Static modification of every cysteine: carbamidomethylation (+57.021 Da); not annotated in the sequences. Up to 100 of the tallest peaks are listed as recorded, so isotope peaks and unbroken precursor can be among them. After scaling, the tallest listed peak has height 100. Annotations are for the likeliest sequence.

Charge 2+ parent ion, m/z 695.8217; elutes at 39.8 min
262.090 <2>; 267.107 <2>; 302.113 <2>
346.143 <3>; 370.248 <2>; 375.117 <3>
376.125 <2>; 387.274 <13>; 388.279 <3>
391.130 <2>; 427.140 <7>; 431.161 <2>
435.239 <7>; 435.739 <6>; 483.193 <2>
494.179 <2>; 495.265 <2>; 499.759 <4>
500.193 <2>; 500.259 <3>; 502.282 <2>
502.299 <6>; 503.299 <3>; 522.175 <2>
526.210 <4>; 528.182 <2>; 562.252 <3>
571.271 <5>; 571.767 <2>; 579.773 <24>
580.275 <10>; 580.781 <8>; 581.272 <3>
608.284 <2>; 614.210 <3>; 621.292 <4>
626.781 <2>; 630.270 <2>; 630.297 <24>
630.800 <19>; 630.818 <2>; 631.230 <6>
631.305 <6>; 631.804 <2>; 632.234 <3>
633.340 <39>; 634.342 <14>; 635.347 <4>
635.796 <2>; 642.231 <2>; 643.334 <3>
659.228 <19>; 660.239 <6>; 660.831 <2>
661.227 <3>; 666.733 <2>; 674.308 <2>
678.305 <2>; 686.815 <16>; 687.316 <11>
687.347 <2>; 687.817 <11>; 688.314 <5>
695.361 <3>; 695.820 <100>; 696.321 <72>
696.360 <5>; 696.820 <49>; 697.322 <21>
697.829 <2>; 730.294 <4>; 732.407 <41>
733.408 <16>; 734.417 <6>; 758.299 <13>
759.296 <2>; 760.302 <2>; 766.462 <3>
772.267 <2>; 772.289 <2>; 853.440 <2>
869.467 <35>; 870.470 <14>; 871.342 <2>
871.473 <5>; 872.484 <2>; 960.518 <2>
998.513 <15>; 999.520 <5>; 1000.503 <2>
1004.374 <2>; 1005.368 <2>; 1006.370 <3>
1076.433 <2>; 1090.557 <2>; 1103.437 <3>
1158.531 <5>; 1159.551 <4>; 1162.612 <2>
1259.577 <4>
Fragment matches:
| m/z | ion |
|---|---|
| 267.107 | int(EH) |
| 346.143 | int(VMD) |
| 370.248 | y3-17 |
| 375.117 | b3-18 |
| 387.274 | y3 |
| 388.279 | y3 13C |
| 391.130 | int(TCE) |
| 427.140 | int(CEH) |
| 435.239 | y7^2 |
| 435.739 | y7^2 13C |
| 499.759 | y8^2 |
| 500.259 | y8^2 13C |
| 502.299 | y4 |
| 503.299 | y4 13C |
| 522.175 | b4 |
| 526.210 | int(CEHV) |
| 579.773 | y9^2 |
| 580.275 | y9^2 13C |
| 580.781 | y9^2 13C2 |
| 621.292 | y10-18^2 |
| 630.297 | y10^2 |
| 630.800 | y10^2 13C |
| 631.230 | a5 |
| 631.305 | y10^2 13C2 |
| 631.804 | y10^2 13C3 |
| 632.234 | a5 13C |
| 633.340 | y5 |
| 634.342 | y5 13C |
| 635.347 | y5 13C2 |
| 659.228 | b5 |
| 686.815 | prec-18^2 |
| 687.316 | prec-18^2 13C |
| 687.817 | prec-18^2 13C2 |
| 688.314 | prec-18^2 13C3 |
| 695.820 | prec^2 |
| 696.321 | prec^2 13C |
| 696.820 | prec^2 13C2 |
| 697.322 | prec^2 13C3 |
| 732.407 | y6 |
| 733.408 | y6 13C |
| 734.417 | y6 13C2 |
| 758.299 | b6 |
| 759.296 | b6 13C |
| 760.302 | b6 13C2 |
| 869.467 | y7 |
| 870.470 | y7 13C |
| 871.473 | y7 13C2 |
| 872.484 | y7 13C3 |
| 998.513 | y8 |
| 999.520 | y8 13C |
| 1004.374 | b8 |
| 1103.437 | b9 |
| 1158.531 | y9 |
| 1259.577 | y10 |
Ranking:
* MTCEHVMDVLR: 0.99
Modifications: only the fixed ones
Molecular formula: C56H95N17O18S3
Precursor mass error: +6.1 ppm
Order not shown by the fragments: L10-R11

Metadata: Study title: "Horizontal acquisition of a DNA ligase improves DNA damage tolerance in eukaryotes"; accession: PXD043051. The sample material stems from Adineta vaga. Sample details: material: whole animal soluble protein extract. The proteins underwent trypsin digestion. The instrument used was timsTOF Pro.